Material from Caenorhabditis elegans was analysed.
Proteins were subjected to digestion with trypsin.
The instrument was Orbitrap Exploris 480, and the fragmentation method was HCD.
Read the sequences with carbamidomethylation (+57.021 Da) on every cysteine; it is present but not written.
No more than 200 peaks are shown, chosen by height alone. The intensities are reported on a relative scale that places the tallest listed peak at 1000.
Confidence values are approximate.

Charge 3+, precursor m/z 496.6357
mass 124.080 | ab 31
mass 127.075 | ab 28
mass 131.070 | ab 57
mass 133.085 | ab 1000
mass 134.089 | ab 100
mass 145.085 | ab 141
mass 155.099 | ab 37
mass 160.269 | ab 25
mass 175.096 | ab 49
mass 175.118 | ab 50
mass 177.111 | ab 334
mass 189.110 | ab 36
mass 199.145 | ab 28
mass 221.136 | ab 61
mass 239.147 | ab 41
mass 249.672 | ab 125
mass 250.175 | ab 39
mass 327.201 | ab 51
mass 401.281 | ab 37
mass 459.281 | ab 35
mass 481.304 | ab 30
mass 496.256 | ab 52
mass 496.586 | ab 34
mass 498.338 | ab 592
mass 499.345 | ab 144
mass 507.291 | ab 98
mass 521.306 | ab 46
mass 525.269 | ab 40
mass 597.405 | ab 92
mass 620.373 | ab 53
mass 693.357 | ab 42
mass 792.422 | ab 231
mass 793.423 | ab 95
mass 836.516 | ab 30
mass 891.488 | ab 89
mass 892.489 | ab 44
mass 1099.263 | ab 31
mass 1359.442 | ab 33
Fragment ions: 175.118 is y1 | 401.281 is y3 | 498.338 is y4 | 249.672 is y4²⁺ | 597.405 is y5 | 507.291 is b6 | 620.373 is b7 | 792.422 is b9 | 891.488 is b10 | 521.306 is internal PAPAAL | 250.175 is y4²⁺ M+1 | 499.345 is y4 M+1 | 793.423 is b9 M+1 | 892.489 is b10 M+1
Peptide: VPAPAALGDVVPIIR (prob. 99%)
PTMs: none
Molecular formula: C69H118N18O18
Error: -1.3 ppm
Backbone bonds with an ion: 7 of 14
Protein's organism: Caenorhabditis elegans
Neutral mass: 1486.885 Da